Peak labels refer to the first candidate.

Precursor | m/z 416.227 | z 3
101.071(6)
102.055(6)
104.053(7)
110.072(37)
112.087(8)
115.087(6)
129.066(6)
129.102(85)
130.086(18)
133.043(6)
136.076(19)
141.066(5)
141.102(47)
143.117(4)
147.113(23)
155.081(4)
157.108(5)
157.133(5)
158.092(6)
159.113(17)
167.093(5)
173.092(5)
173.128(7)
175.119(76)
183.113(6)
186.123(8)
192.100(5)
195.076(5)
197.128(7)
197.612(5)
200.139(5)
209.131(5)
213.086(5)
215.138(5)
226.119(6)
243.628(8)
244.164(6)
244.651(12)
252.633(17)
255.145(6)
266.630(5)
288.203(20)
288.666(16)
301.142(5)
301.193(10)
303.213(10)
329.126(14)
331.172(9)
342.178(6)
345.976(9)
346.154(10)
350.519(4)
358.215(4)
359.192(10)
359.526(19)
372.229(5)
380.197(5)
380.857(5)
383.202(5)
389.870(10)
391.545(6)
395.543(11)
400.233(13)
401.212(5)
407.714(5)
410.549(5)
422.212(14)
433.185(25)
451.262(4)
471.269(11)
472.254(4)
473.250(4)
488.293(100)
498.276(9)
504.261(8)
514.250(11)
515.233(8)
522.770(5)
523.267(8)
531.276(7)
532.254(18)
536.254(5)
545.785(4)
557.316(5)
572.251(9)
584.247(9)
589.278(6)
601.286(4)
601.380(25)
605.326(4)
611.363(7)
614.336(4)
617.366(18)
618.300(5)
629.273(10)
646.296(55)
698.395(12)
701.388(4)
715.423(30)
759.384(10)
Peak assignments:
| m/z | ion |
|---|---|
| 175.119 | y1 |
| 303.213 | y2 |
| 209.131 | y3++ |
| 488.293 | y4 |
| 244.651 | y4++ |
| 601.380 | y5 |
| 301.193 | y5++ |
| 715.423 | y6 |
| 358.215 | y6++ |
| 451.262 | y8++ |
| 531.276 | y9++ |
| 346.154 | b2 |
| 433.185 | b3 |
| 532.254 | b4 |
| 266.630 | b4++ |
| 646.296 | b5 |
| 759.384 | b6 |
| 380.197 | b6++ |
| 157.108 | y1-H2O |
| 158.092 | y1-NH3 |
| 400.233 | y3-NH3 |
| 471.269 | y4-NH3 |
| 698.395 | y6-NH3 |
| 522.770 | y9-NH3++ |
| 329.126 | b2-NH3 |
| 514.250 | b4-H2O |
| 515.233 | b4-NH3 |
| 629.273 | b5-NH3 |
| 504.261 | a4 |
| 618.300 | a5 |
| 410.549 | prec-NH3+++ |
| 112.087 | imm. R-NH3 |
| 133.043 | imm. C(cam) |
Putative IDs:
* K(cam)C(cam)SVNLANKR	0.55
* (cam)-KC(cam)SVNLANKR	0.35
Protein's organism: Mus musculus | Measured neutral mass: 1245.659 Da

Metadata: Taxonomy: Mus musculus. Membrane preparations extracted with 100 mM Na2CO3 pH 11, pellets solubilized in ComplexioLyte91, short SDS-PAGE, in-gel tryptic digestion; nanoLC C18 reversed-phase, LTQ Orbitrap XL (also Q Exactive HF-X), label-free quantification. Sample conditions: genotype: wild type; material: bladder; extract: integral membrane fraction (carbonate-extracted); time: adult. Protein digestion was performed with trypsin.